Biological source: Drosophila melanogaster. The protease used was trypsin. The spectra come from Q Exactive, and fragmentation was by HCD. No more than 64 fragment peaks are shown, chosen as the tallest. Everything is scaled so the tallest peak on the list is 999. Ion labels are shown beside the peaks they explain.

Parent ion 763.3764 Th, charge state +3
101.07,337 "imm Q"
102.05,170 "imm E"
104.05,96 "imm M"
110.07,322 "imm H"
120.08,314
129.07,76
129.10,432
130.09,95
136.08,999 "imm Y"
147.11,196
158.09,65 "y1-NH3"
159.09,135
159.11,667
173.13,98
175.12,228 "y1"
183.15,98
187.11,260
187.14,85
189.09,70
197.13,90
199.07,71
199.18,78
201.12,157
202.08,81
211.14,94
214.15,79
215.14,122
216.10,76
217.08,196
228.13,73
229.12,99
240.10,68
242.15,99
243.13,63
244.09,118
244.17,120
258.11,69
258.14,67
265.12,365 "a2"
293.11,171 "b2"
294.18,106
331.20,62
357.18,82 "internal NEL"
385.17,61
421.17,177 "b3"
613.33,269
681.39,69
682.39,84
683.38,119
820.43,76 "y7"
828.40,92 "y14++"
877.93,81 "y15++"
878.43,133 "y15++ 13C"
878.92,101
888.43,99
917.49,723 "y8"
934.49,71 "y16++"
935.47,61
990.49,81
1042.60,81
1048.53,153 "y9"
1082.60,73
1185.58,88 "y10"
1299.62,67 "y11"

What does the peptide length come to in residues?
A total of 19 residues.

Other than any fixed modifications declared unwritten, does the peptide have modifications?
No, none to report.

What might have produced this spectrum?
YEQLVNELNHMPMTAQTLR (prob. 0.99)

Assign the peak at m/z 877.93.
The peak at m/z 877.93 is assigned to y15++, which represents the last 15 residues (VNELNHMPMTAQTLR), charge 2+.